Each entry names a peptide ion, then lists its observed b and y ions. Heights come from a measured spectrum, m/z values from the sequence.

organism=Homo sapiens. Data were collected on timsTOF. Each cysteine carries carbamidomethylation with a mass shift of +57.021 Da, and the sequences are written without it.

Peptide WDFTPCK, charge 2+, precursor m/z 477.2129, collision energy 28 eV
* 767.339|936 y6+
* 652.312|551 y5+
* 647.282|197 b5+
* 505.244|425 y4+
* 404.196|999 y3+
* 307.143|503 y2+
* 302.114|244 b2+

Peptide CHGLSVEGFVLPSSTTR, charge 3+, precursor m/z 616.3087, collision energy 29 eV
* 1199.588|91 b11+
* 1086.504|645 b10+
* 1064.573|536 y10+
* 987.435|427 b9+
* 860.484|209 y8+
* 840.367|445 b8+
* 786.380|536 b15++
* 761.415|763 y7+
* 648.331|808 y6+
* 555.234|500 b5+
* 551.278|826 y5+
* 543.755|699 b10++
* 464.246|227 y4+
* 324.669|999 y6++

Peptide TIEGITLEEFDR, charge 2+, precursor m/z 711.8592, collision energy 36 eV
* 1208.579|179 y10+
* 1079.537|574 y9+
* 1022.515|395 y8+
* 909.431|999 y7+
* 808.384|771 y6+
* 695.299|278 y5+
* 615.335|487 b6+
* 566.257|611 y4+
* 514.287|376 b5+
* 401.203|647 b4+
* 344.182|555 b3+
* 215.139|389 b2+

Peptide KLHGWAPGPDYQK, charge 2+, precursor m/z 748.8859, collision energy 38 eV
* 1118.526|720 y10+
* 875.426|295 y8+
* 804.389|753 y7+
* 650.314|590 y5+
* 622.346|999 b5+

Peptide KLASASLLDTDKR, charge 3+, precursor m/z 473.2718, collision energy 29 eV
* 1176.622|116 y11+
* 1105.585|271 y10+
* 1018.553|178 y9+
* 1000.567|226 b10+
* 947.516|233 y8+
* 860.484|320 y7+
* 747.400|520 y6+
* 671.409|443 b7+
* 645.357|275 y12++
* 634.315|595 y5+
* 588.815|298 y11++
* 558.325|278 b6+
* 558.301|207 b11++
* 553.296|333 y10++
* 519.289|320 y4+
* 471.293|171 b5+
* 430.745|304 y7++
* 418.241|475 y3+
* 400.255|275 b4+
* 374.203|404 y6++
* 303.214|999 y2+

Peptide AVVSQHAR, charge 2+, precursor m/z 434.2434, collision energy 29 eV
* 796.442|485 y7+
* 697.374|852 y6+
* 598.306|999 y5+
* 511.274|330 y4+
* 383.215|272 y3+

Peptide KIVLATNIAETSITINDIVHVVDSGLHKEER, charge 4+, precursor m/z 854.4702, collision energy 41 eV
* 1281.661|864 y23++
* 1268.659|477 y11+
* 1246.143|511 y22++
* 1181.622|208 y21++
* 1173.176|303 b22++
* 1169.591|202 y10+
* 1131.098|404 y20++
* 1123.641|292 b21++
* 1087.582|309 y19++
* 1070.522|196 y9+
* 1053.630|118 b10+
* 1031.040|427 y18++
* 980.516|668 y17++
* 955.496|118 y8+
* 924.588|331 b9+
* 923.974|376 y16++
* 853.551|954 b8+
* 811.442|129 y6+
* 809.439|522 y14++
* 752.897|365 y13++
* 740.466|634 b7+
* 728.424|595 b14++
* 703.363|387 y12++
* 698.358|657 y5+
* 626.424|522 b6+
* 621.359|505 b12++
* 577.843|230 b11++
* 561.299|415 y4+
* 527.319|629 b10++
* 525.376|264 b5+
* 478.251|298 y8++
* 462.797|999 b9++
* 454.339|696 b4+
* 427.279|443 b8++
* 349.683|539 y5++
* 341.255|264 b3+
* 304.162|443 y2+

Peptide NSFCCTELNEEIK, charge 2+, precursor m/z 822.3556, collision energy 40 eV
* 1135.530|153 y9+
* 975.499|860 y8+
* 874.452|638 y7+
* 745.409|319 y6+
* 669.212|611 b5+
* 632.325|888 y5+
* 518.282|680 y4+
* 349.151|999 b3+
* 260.197|874 y2+

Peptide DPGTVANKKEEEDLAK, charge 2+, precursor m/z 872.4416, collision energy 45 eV
* 1203.622|435 y10+
* 1089.579|893 y9+
* 961.484|940 y8+
* 911.495|740 b9+
* 833.389|588 y7+
* 704.346|588 y6+
* 655.305|999 b7+
* 541.262|846 b6+
* 446.261|576 y4+
* 371.156|799 b4+
* 218.150|270 y2+